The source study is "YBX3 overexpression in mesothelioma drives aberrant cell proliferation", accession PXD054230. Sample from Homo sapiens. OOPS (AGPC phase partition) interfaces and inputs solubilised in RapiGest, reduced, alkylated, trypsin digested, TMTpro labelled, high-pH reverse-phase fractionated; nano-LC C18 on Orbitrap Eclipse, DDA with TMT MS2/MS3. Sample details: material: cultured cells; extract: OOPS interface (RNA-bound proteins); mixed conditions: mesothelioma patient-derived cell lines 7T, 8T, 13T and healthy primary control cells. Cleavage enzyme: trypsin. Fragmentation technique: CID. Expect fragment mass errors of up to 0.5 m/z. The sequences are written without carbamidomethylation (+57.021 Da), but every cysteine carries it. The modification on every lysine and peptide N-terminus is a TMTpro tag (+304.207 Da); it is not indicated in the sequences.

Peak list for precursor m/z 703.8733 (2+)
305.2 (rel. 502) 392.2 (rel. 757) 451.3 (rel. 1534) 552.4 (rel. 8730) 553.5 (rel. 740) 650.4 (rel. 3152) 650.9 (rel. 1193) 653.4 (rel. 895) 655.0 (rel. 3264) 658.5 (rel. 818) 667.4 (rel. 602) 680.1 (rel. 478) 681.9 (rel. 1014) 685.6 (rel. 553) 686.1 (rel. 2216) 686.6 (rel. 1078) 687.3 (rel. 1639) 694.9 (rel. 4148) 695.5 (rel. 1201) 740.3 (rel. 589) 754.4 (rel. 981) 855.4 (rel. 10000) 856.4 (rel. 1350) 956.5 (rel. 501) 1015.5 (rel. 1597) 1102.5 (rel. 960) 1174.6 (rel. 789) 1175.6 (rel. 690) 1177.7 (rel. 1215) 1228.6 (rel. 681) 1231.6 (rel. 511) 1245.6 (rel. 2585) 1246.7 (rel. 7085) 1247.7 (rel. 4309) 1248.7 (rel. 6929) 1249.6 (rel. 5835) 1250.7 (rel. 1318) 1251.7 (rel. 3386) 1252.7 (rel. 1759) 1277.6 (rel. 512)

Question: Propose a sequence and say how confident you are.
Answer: SCTSDTK, 99%

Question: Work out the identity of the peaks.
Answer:
392.2 b1
451.3 y1
552.4 y2
553.5 y2 M+1
650.4 y3-17
653.4 b3
667.4 y3
694.9 prec-18^2+
740.3 b4
754.4 y4
855.4 y5 or b5
956.5 b6
1015.5 y6

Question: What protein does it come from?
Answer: Inward rectifier potassium channel 16 (KCNJ16, Q9NPI9), residues 362 to 368 (shared; other genes: 2).

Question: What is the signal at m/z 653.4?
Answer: The annotation at m/z 653.4 is b3, which stands for the first 3 residues (SCT), charge 1+.